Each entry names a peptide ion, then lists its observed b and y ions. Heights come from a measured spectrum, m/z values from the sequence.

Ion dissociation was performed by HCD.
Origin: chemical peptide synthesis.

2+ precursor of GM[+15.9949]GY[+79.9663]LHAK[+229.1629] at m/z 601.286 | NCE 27
205.064:7 b2
262.086:8 b3
349.232:7 y4^2+
376.276:88 y1
447.313:94 y2
470.746:11 y5^2+
499.257:100 y6^2+
505.115:35 b4
572.775:11 y7^2+
584.372:99 y3
618.199:23 b5
697.456:34 y4
755.258:27 b6
826.295:24 b7
997.507:14 y6

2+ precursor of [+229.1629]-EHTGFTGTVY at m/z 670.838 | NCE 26
182.081:11 y1
281.150:18 y2
401.208:21 b5^2+
451.732:25 b6^2+
480.243:39 b7^2+
496.272:11 b2
530.767:100 b8^2+
580.301:32 b9^2+
597.319:11 b3
654.341:18 b4
801.409:21 b5
902.457:7 b6
959.478:7 b7
1060.526:11 b8

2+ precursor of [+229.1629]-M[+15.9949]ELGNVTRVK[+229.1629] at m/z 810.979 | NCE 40
376.276:100 y1
377.206:18 b1
475.344:55 y2
501.816:13 y7^2+
506.248:14 b2
558.359:37 y8^2+
622.880:20 y9^2+
631.445:15 y3
732.493:22 y4
831.561:22 y5
945.604:20 y6
1002.626:88 y7
1115.710:90 y8
1244.752:84 y9

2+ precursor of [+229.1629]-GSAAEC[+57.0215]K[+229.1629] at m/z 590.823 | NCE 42
287.192:54 b1
374.224:65 b2
376.276:71 y1
445.261:71 b3
516.298:75 b4
536.306:84 y2
645.341:100 b5
665.349:39 y3
736.386:59 y4
805.371:38 b6
807.423:34 y5
894.455:34 y6

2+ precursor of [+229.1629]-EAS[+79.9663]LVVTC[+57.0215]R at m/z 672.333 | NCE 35
175.119:100 y1
335.150:21 y2
359.213:84 b1
430.250:44 b2
436.197:44 y3
535.266:51 y4
634.334:24 y5
747.418:41 y6
809.401:18 b5